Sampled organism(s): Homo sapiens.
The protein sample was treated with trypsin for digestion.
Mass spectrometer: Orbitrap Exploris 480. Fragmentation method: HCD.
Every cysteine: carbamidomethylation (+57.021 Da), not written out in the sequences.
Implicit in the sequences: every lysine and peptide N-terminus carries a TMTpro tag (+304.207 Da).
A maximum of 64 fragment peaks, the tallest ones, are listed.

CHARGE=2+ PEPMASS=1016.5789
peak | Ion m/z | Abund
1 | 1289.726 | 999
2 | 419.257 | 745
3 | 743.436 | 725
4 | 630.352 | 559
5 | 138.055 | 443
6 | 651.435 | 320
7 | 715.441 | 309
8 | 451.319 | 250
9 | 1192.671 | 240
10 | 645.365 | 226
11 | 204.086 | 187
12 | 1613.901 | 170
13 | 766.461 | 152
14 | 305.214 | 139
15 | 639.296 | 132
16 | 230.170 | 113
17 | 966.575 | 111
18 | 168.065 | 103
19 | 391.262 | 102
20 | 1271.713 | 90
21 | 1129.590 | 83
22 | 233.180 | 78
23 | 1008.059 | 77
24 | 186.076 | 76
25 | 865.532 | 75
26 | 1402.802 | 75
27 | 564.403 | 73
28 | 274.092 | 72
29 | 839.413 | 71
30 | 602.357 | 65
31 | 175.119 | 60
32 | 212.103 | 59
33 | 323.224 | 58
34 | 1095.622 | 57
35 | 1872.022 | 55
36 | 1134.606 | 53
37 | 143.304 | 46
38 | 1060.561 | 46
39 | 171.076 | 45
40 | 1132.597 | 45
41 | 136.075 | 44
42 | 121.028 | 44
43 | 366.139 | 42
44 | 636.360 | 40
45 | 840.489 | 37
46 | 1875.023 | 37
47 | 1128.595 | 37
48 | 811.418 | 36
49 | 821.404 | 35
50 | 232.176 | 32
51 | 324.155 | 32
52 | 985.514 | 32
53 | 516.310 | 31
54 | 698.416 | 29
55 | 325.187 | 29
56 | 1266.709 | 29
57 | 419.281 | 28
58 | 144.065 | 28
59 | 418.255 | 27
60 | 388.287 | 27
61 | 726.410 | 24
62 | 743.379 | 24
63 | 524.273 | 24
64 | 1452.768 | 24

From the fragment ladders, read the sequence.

Neutral precursor mass: 2031.143 Da, from m/z 1016.5789 at charge 2+.

Starting from water plus a proton (19.018), the y series reads from the C-terminus:
y1 451.319: +432.301 = K(+304.21)
y2 564.403: +113.084 = L/I
y3 651.435: +87.032 = S
y4 766.461: +115.026 = D
y5 865.532: +99.071 = V
y6 966.575: +101.043 = T
y7 1095.622: +129.047 = E
y8 1192.671: +97.049 = P
y9 1289.726: +97.055 = P
y10 1402.802: +113.076 = L/I
y12 1613.901: +211.099 = a gap that could be N + P
How far from the last y ion to MH+? 418.25 = N with the terminal +304.21

Take a proton (1.007) as the start and read the b series from the N-terminus:
b1 419.257: +418.250 = N with the terminal +304.21
b2 516.310: +97.053 = P
b3 630.352: +114.042 = N
b4 743.436: +113.084 = L/I
b5 840.489: +97.053 = P
b ion 1266.709: +426.220 = an unassigned stretch

The assignment is NPNLPPETVDSLK, and calculation gives its mass as 2031.150 Da. Caveat: nothing in these steps tells L from I.

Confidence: 99%
Peak identities: int(PN) (212.10), intact tag (305.21), int(PPE) (324.16), int(PNL) (325.19), a1 (391.26), b1 (419.26), y1 (451.32), b2 (516.31), int(PPETV) (524.27), y2 (564.40), a3 (602.36), b3 (630.35), y9-H2O++ (636.36), int(PPETVD) (639.30), y9++ (645.37), y3 (651.44), a4 (715.44), b4-NH3 (726.41), b4 (743.44), y4 (766.46), b5 (840.49), y5 (865.53), y6 (966.58), precursor-NH3++ (1008.06), y7 (1095.62), y8 (1192.67), b9 (1266.71), y9-H2O (1271.71), y9 (1289.73), y10 (1402.80), y12 (1613.90)